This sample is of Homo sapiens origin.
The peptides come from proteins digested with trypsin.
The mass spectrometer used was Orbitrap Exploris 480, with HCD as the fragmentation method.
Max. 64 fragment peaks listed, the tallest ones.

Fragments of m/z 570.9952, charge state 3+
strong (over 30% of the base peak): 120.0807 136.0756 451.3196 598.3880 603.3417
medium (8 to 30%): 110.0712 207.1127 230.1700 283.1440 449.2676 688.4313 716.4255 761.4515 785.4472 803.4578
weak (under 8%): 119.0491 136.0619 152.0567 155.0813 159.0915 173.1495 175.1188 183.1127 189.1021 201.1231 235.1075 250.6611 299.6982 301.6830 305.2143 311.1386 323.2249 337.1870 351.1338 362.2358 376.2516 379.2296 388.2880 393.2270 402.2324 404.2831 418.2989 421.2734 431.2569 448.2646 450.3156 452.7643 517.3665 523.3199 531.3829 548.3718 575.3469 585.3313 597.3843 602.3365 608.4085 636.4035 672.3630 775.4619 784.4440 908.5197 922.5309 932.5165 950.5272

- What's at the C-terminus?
  K = lysine.

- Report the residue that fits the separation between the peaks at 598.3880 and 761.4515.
  The distance between the peaks is 163.0635, which fits the residue mass of tyrosine (Y), 163.0633.

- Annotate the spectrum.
  immonium F = 120.0807, immonium Y = 136.0756, int(PG) = 155.0813, int(LS-H2O) = 183.1127, int(LS) = 201.1231, int(SF-CO) = 207.1127, int(SF) = 235.1075, int(FY-CO) = 283.1440, y2++ = 299.6982, cleaved tag = 305.2143, int(FY) = 311.1386, b1 = 362.2358, a2 = 421.2734, b2-H2O = 431.2569, b2 = 449.2676, y1 = 451.3196, a4 = 575.3469, b4-H2O = 585.3313, y2 = 598.3880, b4 = 603.3417, a5 = 688.4313, b5 = 716.4255, y3 = 761.4515, a6 = 775.4619, b6-H2O = 785.4472, b6 = 803.4578, y4 = 908.5197, a7 = 922.5309, b7-H2O = 932.5165, b7 = 950.5272

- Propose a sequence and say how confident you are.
  [TMTpro]-GSPGLSFYFK[TMTpro] (confident, 99%)

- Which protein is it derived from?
  Beta-mannosidase (MANBA, O00462), residues 335 to 344.